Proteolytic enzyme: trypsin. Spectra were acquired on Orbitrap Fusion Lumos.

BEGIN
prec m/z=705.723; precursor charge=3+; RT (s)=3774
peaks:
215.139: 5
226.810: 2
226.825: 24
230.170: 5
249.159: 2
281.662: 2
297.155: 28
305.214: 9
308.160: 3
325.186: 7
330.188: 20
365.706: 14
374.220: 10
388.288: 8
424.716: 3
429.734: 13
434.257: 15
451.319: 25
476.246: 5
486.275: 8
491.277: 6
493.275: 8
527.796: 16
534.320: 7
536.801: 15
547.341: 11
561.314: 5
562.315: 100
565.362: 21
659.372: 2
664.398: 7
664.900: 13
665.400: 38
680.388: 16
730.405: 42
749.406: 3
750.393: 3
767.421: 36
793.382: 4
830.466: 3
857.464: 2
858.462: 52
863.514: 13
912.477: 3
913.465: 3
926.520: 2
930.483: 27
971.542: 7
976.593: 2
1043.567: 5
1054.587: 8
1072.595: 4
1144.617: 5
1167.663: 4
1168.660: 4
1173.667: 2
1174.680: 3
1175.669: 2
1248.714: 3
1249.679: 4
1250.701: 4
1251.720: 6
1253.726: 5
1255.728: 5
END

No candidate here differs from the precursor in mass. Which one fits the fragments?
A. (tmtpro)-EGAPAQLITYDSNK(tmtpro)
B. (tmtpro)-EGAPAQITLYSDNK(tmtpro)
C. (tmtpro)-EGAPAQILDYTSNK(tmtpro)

Candidate B: (tmtpro)-EGAPAQITLYSDNK(tmtpro). Matched b and y ions stand at 12 for A, 15 for B and 10 for C.

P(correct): 0.99
Fragment assignments:
215.14 → internal IT
297.16 → internal PAQ
305.21 → tag ion
434.26 → b1
451.32 → y1
491.28 → b2
534.32 → a3
562.32 → b3
565.36 → y2
659.37 → b4
680.39 → y3
730.41 → b5
749.41 → y4-H2O
750.39 → y4-NH3
767.42 → y4
830.47 → a6
858.46 → b6
912.48 → y5-H2O
913.47 → y5-NH3
930.48 → y5
971.54 → b7
1043.57 → y6
1054.59 → b8-H2O
1072.60 → b8
1144.62 → y7
1167.66 → b9-H2O
1168.66 → b9-NH3